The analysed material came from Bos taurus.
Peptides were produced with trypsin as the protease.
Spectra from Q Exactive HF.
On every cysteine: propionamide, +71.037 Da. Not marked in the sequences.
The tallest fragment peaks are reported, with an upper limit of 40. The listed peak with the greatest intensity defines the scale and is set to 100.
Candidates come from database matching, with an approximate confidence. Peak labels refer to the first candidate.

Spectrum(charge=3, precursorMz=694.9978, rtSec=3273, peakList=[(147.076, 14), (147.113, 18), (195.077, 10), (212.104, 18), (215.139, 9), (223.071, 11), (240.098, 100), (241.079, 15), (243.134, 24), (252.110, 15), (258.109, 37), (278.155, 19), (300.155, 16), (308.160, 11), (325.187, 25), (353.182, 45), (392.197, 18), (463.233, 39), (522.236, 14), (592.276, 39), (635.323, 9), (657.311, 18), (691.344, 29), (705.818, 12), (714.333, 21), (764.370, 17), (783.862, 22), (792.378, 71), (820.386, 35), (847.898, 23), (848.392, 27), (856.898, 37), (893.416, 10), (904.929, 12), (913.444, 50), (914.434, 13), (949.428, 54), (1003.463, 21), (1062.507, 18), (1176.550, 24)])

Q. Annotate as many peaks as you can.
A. 147.113: y1, 278.155: y2, 392.197: y3, 463.233: y4, 592.276: y5, 691.344: y6, 820.386: y7, 949.428: y8, 1062.507: y9, 1176.550: y10, 657.311: y11++, 714.333: y12++, 792.378: y14++, 856.898: y15++, 913.444: y16++, 258.109: b2, 705.818: y12-NH3++, 783.862: y14-NH3++, 847.898: y15-H2O++, 848.392: y15-NH3++, 904.929: y16-NH3++, 240.098: b2-H2O, 241.079: b2-NH3, 353.182: b3-H2O, 1003.463: b9-H2O, 215.139: int LE-CO, 243.134: int LE, 252.110: int NH, 300.155: int LEG

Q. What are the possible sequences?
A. EQLEGVNHNIEEVEANMK
Probability correct: 99%

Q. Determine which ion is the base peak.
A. The annotation at m/z 240.098 is b2-H2O, which stands for the first 2 residues (EQ), charge 1+ after loss of water.

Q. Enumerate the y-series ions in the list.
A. y1, y2, y3, y4, y5, y6, y7, y8, y9, y10, y11, y12, y14, y15 and y16.

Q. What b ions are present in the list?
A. b2.